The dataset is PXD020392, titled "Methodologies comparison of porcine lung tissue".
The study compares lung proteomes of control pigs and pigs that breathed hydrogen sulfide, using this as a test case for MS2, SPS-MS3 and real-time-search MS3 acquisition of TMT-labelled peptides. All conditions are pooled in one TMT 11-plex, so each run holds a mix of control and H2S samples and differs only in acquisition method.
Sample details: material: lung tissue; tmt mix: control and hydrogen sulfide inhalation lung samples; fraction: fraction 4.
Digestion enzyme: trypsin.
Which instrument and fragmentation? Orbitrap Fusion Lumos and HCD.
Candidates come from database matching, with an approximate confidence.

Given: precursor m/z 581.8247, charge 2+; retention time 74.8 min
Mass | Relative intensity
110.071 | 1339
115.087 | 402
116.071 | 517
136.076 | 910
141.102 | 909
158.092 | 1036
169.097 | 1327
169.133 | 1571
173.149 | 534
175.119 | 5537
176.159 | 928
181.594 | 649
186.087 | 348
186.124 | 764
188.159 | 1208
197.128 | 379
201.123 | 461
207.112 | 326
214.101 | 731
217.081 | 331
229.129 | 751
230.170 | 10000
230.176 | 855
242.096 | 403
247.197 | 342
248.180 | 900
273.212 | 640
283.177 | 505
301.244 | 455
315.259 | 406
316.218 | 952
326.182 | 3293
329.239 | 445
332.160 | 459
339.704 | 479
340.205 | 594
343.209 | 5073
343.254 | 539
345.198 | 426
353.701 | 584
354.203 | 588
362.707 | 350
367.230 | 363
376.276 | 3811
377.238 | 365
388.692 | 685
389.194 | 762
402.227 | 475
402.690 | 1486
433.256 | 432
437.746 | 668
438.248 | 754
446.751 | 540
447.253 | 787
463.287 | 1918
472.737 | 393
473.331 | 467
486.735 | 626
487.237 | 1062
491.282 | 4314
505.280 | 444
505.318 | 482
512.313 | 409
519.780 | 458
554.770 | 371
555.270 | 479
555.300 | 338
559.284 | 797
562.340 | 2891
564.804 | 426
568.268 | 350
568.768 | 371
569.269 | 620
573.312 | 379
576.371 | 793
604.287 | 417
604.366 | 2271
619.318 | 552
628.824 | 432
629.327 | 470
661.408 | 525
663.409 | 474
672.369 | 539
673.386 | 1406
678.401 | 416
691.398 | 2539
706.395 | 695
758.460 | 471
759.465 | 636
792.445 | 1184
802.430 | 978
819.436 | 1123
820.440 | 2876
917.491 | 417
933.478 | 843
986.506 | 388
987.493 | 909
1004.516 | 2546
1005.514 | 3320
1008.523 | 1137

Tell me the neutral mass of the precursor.
Neutral mass: 1161.635 Da; formula: (m/z − 1.00728) × 2.

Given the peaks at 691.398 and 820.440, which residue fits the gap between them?
Observed difference: 129.042. Matching residue: glutamate (E). Residue mass: 129.043.

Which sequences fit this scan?
[TMT6plex]-NFISEPAR - high, 99%

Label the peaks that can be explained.
* 158.092 = y1-NH3
* 175.119 = y1
* 229.129 = y2-NH3
* 230.170 = cleaved tag
* 316.218 = a1
* 326.182 = y3-NH3
* 343.209 = y3
* 463.287 = a2
* 491.282 = b2
* 559.284 = y5
* 573.312 = parent-NH3²⁺
* 576.371 = a3
* 604.366 = b3
* 672.369 = y6
* 673.386 = b4-H2O
* 691.398 = b4
* 792.445 = a5
* 802.430 = b5-H2O
* 819.436 = y7
* 820.440 = b5
* 917.491 = b6

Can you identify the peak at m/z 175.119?
The annotation at m/z 175.119 is y1, which stands for the last residue (R), charge 1+.

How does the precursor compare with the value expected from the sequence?
The calculated m/z is 581.8245, so the error is +0.3 ppm.

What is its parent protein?
F-BAR and double SH3 domains protein 2 (FCHSD2, A0A4X1UVV1), residues 110 to 117; number of other genes with the same peptide: 4.